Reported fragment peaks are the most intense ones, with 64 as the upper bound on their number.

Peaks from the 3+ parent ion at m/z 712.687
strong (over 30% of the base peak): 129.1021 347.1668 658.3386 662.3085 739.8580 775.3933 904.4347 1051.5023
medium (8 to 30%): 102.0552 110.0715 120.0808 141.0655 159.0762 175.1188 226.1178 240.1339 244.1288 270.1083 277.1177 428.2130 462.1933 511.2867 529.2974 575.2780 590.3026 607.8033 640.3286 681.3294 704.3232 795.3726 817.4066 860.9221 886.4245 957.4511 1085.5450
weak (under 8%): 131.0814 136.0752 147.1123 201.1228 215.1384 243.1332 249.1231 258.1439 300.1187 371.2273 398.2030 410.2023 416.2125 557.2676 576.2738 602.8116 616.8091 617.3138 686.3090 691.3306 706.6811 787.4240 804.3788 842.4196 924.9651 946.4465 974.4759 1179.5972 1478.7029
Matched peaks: 175.12 = y1; 347.17 = y3; 462.19 = y4; 575.28 = y5; 662.31 = y6; 775.39 = y7; 904.43 = y8; 1051.50 = y9; 1179.60 = y10; 590.30 = y10(2+); 691.33 = y12(2+); 1478.70 = y13; 739.86 = y13(2+); 804.38 = y14(2+); 860.92 = y15(2+); 924.97 = y16(2+); 159.08 = b2; 416.21 = b4; 529.30 = b5; 658.34 = b6; 842.42 = b8; 957.45 = b9; 1085.55 = b10; 616.81 = b11(2+); 681.33 = b12(2+); 557.27 = y5-H2O; 886.42 = y8-H2O; 795.37 = y14-H2O(2+); 141.07 = b2-H2O; 270.11 = b3-H2O; 398.20 = b4-H2O; 511.29 = b5-H2O; 640.33 = b6-H2O; 607.80 = b11-H2O(2+); 131.08 = a2; 706.68 = prec-H2O(3+); 201.12 = int IS; 215.14 = int LE-CO; 240.13 = int EK-H2O; 243.13 = int LE; 244.13 = int DK; 249.12 = int FE-CO; 258.14 = int EK; 277.12 = int FE; 300.12 = int PSD; 371.23 = int EKL; 428.21 = int PSDK; 704.32 = int PSDKFE; 102.06 = Imm-E; 120.08 = Imm-F; 617.31 = b11(2+) iso1
Potential peptides:
#1 GTEKLEPSDKFEISIDGDR | 99%
Calculated mass: 2135.0382 Da; Share of listed intensity explained: 84%; Bonds covered: 16 of 18; Protein: Titin (TTN, Q8WZ42); Position in protein: 9620-9638

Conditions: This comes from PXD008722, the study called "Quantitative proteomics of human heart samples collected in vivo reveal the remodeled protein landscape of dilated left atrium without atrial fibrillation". Sampled organism(s): Homo sapiens. Deep label-free proteomics of cardiac biopsies taken during mitral valve surgery from patients with mitral valve regurgitation and dilated left atrium but no atrial fibrillation, comparing right atrium, left atrium and left ventricle. These runs cover only right atrial biopsies from three individuals, each pre-fractionated into 12 high-pH fractions. Sample conditions: material: right atrium biopsy; clinical group: mitral valve regurgitation; fraction: 11. The digesting enzyme was trypsin. Which instrument and fragmentation? Q Exactive and HCD.